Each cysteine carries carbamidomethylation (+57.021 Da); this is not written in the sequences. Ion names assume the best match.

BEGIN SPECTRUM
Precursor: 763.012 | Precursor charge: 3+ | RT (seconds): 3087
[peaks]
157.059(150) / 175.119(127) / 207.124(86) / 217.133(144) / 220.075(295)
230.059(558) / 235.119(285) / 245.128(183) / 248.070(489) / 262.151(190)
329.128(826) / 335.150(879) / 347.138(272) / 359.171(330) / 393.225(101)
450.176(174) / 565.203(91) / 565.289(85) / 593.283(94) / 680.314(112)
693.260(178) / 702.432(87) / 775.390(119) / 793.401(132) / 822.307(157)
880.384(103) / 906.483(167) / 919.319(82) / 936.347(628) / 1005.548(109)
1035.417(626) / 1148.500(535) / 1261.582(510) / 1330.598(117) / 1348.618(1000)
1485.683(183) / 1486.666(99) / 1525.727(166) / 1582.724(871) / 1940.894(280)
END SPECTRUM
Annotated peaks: y1 +R (175.119) | y2 +C (335.150) | y3 +D (450.176) | y4 +D (565.203) | y5 +Q (693.260) | y6 +E (822.307) | y7 +N (936.347) | y8 +V (1035.417) | y9 +L (1148.500) | y10 +L (1261.582) | y11 +S (1348.618) | y12 +H (1485.683) | y13 +P (1582.724) | y16 +PFN (1940.894) | b2 +CS (248.070) | b3 +V (347.138) | y7-17 (919.319) | y11-18 (1330.598) | b2-18 (230.059) | b3-18 (329.128) | a2 (220.075) | internal PH-28 (207.124) | internal PF-28 (217.133) | internal PH (235.119) | internal PF (245.128) | internal PFN (359.171) | internal PFNPH (593.283) | internal PFNPHS (680.314)
Candidate peptides:
- CSVPFNPHSLLVNEQDDCR (firm)
PTMs: only the fixed ones | Calculated mass: 2286.0158 Da | Share of listed intensity explained: 87% | Protein: ESF1 domain-containing protein (A0A5K4FFU6) | Protein's organism: Schistosoma mansoni | Specificity: one end was not made by the enzyme | Residues whose order the peaks leave open: C1-S2, P4-N6

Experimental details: Derived from Schistosoma mansoni. Sample conditions: material: esophageal fragment; time: adult, 45 days after mouse infection. The protease used was trypsin.